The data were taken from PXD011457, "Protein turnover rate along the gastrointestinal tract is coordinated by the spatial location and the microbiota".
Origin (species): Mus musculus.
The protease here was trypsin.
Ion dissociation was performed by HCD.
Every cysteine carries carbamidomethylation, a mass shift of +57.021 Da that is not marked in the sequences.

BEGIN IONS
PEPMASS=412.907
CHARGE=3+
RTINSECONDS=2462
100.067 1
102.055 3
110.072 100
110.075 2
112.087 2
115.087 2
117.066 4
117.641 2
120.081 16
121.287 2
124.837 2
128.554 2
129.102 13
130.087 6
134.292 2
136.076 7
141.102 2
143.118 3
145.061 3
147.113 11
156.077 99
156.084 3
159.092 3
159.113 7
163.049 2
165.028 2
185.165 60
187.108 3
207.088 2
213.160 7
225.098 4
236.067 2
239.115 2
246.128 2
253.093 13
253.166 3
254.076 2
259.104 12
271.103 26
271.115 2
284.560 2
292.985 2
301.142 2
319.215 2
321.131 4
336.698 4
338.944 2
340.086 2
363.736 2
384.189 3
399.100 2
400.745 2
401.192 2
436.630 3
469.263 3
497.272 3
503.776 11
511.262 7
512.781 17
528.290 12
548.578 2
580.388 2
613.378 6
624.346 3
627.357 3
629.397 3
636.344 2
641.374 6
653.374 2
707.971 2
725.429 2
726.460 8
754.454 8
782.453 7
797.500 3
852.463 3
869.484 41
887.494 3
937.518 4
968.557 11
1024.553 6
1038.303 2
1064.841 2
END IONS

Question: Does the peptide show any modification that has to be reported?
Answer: Nope.

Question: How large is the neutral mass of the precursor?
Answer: Applying (m/z − 1.00728) × 3 yields 1235.699 Da.

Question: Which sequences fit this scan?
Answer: IVSGNLRILDH 99%

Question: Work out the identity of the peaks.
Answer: y1 156.077, y2 271.103, y3 384.189, y4 497.272, y5 653.374, y8 937.518, y8++ 469.263, y9 1024.553, y9++ 512.781, b2 213.160, y2-H2O 253.093, y5-NH3 636.344, y9-H2O++ 503.776, a2 185.165, int. SG-CO 117.066, int. SG 145.061, int. VS-CO 159.113, int. VS 187.108, int. SGN 259.104, H immonium 110.072, R-NH3 immonium 112.087

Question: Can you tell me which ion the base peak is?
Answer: The m/z 110.072 peak is H immonium, meaning the immonium ion of histidine.

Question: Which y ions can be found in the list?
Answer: y1, y2, y3, y4, y5, y8 and y9.

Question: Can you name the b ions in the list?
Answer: b2.

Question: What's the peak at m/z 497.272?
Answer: Peak m/z 497.272 -> y4: the last 4 residues (ILDH), charge 1+.